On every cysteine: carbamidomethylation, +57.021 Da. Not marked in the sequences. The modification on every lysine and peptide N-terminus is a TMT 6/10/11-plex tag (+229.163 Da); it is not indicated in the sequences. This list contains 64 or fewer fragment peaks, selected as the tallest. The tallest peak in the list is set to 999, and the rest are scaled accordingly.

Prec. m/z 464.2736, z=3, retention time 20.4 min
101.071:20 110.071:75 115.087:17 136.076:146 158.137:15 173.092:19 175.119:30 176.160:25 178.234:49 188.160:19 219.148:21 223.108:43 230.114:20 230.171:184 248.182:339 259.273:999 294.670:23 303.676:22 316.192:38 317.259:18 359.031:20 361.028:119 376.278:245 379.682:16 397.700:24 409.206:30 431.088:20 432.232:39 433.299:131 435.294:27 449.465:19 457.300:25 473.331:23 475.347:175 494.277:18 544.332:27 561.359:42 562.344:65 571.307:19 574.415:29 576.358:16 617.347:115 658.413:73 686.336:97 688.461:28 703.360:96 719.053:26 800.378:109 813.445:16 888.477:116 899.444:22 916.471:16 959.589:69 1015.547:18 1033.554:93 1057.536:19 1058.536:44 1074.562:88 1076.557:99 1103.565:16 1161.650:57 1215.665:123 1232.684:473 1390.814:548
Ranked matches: {"SDRDNVVK": "99%"}
Calculated mass: 1389.7982 Da | Mass error: +0.6 ppm | Bond coverage: 6 of 7 | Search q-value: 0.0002 | Protein match: Sporulation cortex protein CoxA (coxA, P94446) | Protein positions: 162-169 | Residues the ladder does not order: S1-D2
Assignments: parent at 1390.814, y1 at 376.278, tag ion at 230.171, y2 at 475.347, a6 at 888.477, b5-NH3 at 800.378, b4-NH3 at 686.336, b4 at 703.360, y6 at 959.589, b2 at 432.232, b5^2 at 409.206, y3 at 574.415, y4 at 688.461, b3^2 at 294.670, b6-NH3 at 899.444, b3-NH3 at 571.307, b7 at 1015.547, b6 at 916.471

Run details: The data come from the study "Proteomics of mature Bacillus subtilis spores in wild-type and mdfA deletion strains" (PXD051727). Sample species: Bacillus subtilis PY79. Experimental condition: strain: PY79; material: mature spores; extract: high pH reversed-phase peptide fraction; fraction: 8. Enzyme used for proteolysis: trypsin. MS used: Orbitrap Fusion.